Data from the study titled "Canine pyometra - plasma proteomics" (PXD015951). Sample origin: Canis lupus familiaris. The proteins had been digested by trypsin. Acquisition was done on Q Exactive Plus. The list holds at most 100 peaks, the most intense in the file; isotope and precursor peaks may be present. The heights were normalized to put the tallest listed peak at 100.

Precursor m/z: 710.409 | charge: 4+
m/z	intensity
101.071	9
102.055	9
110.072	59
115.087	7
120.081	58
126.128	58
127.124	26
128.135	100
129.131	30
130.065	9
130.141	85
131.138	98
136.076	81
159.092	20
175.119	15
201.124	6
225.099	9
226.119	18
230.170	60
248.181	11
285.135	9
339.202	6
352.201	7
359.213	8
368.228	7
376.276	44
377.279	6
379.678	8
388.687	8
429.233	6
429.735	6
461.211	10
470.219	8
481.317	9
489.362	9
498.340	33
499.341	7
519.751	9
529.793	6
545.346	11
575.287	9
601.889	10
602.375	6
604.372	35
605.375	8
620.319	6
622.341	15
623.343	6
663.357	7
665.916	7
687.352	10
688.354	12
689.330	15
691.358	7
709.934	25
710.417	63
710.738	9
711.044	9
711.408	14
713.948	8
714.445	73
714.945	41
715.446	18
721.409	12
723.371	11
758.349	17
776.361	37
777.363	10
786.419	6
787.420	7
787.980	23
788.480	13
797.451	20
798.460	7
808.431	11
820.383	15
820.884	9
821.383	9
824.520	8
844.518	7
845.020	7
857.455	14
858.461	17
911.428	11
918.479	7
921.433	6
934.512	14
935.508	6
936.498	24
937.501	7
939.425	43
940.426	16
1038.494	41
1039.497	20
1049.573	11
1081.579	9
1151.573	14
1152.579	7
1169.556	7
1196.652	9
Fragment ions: 376.276 y1 | 604.372 y3 | 481.317 y4^2+ | 545.346 y5^2+ | 601.889 y6^2+ | 665.916 y7^2+ | 714.445 y8^2+ | 787.980 y9^2+ | 844.518 y10^2+ | 359.213 b1 | 575.287 b3 | 689.330 b4 | 776.361 b5 | 939.425 b6 | 1038.494 b7 | 1151.573 b8 | 758.349 b5-H2O | 911.428 a6 | 226.119 internal PQ | 339.202 internal PQL | 824.520 internal PQLQK[+229.1629] | 101.071 imm. Q | 102.055 imm. E | 120.081 imm. F | 136.076 imm. Y | 230.170 intact tag | 126.128 reporter | 127.124 reporter | 128.135 reporter | 129.131 reporter | 130.141 reporter | 131.138 reporter | 377.279 y1 isotope | 605.375 y3 isotope | 714.945 y8^2+ isotope | 715.446 y8^2+ 2nd isotope | 777.363 b5 isotope | 788.480 y9^2+ isotope | 845.020 y10^2+ isotope | 940.426 b6 isotope | 1039.497 b7 isotope | 1152.579 b8 isotope
Peptide call: [+229.1629]-ESENSYVILFPQLQK[+229.1629]PMK[+229.1629]
Conf.: confident
PTMs: a TMT 6/10/11-plex tag on the N-terminus, a TMT 6/10/11-plex tag on K15 and a TMT 6/10/11-plex tag on K18
Calculated monoisotopic mass: 2837.5970 Da
Residues the ladder does not order: S2-E3, P16-M17
Probable second peptide in the scan: [+229.1629]-GFTSVSQIFHSPDLPIR (3+, m/z 710.73): 175.119 y1 | 498.340 y4 | 622.341 b4 | 710.417 y6 | 721.409 b5 | 797.451 y7 | 934.512 y8 | 936.498 b7 | 1081.579 y9 | 1196.652 b9